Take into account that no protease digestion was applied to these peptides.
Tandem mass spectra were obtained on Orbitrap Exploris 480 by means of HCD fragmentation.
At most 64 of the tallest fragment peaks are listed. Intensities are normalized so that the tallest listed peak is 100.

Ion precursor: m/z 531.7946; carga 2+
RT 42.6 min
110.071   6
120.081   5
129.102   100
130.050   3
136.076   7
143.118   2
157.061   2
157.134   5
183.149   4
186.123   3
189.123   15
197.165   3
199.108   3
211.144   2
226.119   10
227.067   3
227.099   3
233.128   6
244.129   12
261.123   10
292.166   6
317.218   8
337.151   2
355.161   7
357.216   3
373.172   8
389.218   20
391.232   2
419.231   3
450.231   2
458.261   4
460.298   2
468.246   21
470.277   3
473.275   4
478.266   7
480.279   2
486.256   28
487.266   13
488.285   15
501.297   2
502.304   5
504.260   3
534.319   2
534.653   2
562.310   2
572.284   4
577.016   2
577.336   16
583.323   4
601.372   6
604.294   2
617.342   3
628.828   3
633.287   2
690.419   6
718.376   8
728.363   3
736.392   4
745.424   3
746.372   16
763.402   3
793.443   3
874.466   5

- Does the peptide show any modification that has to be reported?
  Yes, the peptide bears acetylation on the N-terminus.

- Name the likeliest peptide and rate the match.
  [Acetyl]-SDKLPYKVA (confident)

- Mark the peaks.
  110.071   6 n/a
120.081   5 n/a
129.102   100 n/a
130.050   3 b1
136.076   7 imm Y
143.118   2 n/a
157.061   2 n/a
157.134   5 n/a
183.149   4 n/a
186.123   3 n/a
189.123   15 y2
197.165   3 n/a
199.108   3 n/a
211.144   2 n/a
226.119   10 n/a
227.067   3 b2-H2O
227.099   3 n/a
233.128   6 n/a
244.129   12 n/a
261.123   10 n/a
292.166   6 n/a
317.218   8 y3
337.151   2 n/a
355.161   7 b3-H2O
357.216   3 internal-DKL
373.172   8 b3
389.218   20 internal-PYK
391.232   2 internal-YKV
419.231   3 n/a
450.231   2 n/a
458.261   4 a4
460.298   2 n/a
468.246   21 b4-H2O
470.277   3 n/a
473.275   4 n/a
478.266   7 b8-H2O++
480.279   2 y4
486.256   28 b4
487.266   13 n/a
488.285   15 internal-PYKV
501.297   2 n/a
502.304   5 internal-KLPY
504.260   3 n/a
534.319   2 n/a
534.653   2 n/a
562.310   2 n/a
572.284   4 n/a
577.016   2 n/a
577.336   16 y5
583.323   4 n/a
601.372   6 n/a
604.294   2 n/a
617.342   3 n/a
628.828   3 n/a
633.287   2 n/a
690.419   6 y6
718.376   8 a6
728.363   3 b6-H2O
736.392   4 n/a
745.424   3 n/a
746.372   16 b6
763.402   3 n/a
793.443   3 n/a
874.466   5 b7

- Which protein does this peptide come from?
  Adenosylhomocysteinase (AHCY, P23526, Homo sapiens), residues 2 to 10.